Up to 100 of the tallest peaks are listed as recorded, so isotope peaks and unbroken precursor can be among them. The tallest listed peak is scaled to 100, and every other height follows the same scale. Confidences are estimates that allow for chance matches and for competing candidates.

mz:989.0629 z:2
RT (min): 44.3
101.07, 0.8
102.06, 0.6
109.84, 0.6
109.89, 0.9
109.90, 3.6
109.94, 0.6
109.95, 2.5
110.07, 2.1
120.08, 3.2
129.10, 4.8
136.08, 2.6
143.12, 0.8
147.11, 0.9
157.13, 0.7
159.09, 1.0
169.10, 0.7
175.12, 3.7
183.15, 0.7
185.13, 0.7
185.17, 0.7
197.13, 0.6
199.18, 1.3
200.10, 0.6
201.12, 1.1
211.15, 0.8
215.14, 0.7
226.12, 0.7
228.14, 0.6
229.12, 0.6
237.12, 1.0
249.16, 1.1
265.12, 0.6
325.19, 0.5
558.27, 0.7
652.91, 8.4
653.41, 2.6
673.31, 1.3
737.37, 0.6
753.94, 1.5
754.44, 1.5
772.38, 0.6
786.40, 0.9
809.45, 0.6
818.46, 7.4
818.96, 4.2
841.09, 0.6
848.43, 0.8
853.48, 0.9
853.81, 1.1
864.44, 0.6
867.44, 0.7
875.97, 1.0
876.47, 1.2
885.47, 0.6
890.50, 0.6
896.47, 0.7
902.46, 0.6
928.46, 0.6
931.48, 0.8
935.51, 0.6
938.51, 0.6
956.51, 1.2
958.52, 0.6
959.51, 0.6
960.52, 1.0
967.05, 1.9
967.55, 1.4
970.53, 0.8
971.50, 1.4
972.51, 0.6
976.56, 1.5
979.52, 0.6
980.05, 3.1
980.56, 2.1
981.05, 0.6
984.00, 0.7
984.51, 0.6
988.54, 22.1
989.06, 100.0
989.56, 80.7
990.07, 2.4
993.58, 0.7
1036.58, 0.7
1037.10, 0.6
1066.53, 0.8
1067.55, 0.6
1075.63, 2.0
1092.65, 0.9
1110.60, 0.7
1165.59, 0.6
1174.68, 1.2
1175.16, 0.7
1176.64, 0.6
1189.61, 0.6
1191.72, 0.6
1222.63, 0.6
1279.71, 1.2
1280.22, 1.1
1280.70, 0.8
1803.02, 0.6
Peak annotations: 102.06: imm(E); 136.08: imm(Y); 175.12: y1; 199.18: a2; 558.27: b5; 652.91: y11++; 653.41: y11++ isotope; 673.31: b6; 753.94: y13++; 754.44: y13++ isotope; 786.40: b7; 809.45: y14-H2O++; 818.46: y14++; 818.96: y14++ isotope; 867.44: b8-H2O; 875.97: y15++; 876.47: y15++ isotope; 885.47: b8; 976.56: y8-NH3; 980.05: precursor-H2O++; 980.56: precursor-H2O++ isotope; 989.06: precursor++; 989.56: precursor++ isotope; 990.07: precursor++ 2nd isotope; 993.58: y8; 1067.55: b10-H2O; 1075.63: y9-NH3; 1092.65: y9; 1174.68: y10-NH3; 1191.72: y10; 1803.02: b16
Suggested sequence: LIDESDLVVTTYALLRR (0.99)
Mods: none; Elemental formula: C88H149N23O28; Calculated monoisotopic mass: 1976.0942 Da; Mass error: +8.6 ppm; Matched intensity: 73%; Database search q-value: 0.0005; Protein match: Snf2 family protein (DVU_2085, Q72AB2); Residues: 683-699; Order not fixed by the main ion series: T10-R16

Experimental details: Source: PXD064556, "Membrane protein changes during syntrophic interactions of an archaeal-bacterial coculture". Organisms in this study: Nitratidesulfovibrio vulgaris str. Hildenborough and Methanococcus maripaludis S2. The sample: material: whole cells; medium: CCMA medium, anaerobic, 37 °C; time: stationary phase. Digestion enzyme: trypsin. Which instrument and fragmentation? Orbitrap Exploris 480 and HCD.